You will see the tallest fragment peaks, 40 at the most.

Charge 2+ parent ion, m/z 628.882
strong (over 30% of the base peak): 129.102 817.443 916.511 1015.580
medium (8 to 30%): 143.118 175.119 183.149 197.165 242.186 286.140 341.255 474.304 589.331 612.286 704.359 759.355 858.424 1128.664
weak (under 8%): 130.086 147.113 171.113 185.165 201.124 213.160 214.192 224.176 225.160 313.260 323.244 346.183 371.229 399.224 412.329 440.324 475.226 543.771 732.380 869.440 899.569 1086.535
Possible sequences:
  KIVVIDDSIVR (confidence 0.99)
Molecular formula: C56H101N15O17 | Bonds covered: 8 of 10 | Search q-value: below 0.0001 | Neutral mass: 1255.749 Da
Fragment annotation: {"y1": 175.119, "internal IV-CO": 185.165, "internal SI": 201.124, "internal IV": 213.160, "a2": 214.192, "b2-H2O": 224.176, "b2-NH3": 225.160, "b2": 242.186, "a3": 313.260, "b3-H2O": 323.244, "b3": 341.255, "a4": 412.329, "b4": 440.324, "y4": 474.304, "y5": 589.331, "y6": 704.359, "y7": 817.443, "y8": 916.511, "y9": 1015.580, "y10": 1128.664}

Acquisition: The study's record names Sulfurospirillum multivorans and Sulfurospirillum cavolei NBRC 109482. The peptides result from digestion with trypsin. Instrument: Orbitrap Fusion (fragmentation by HCD).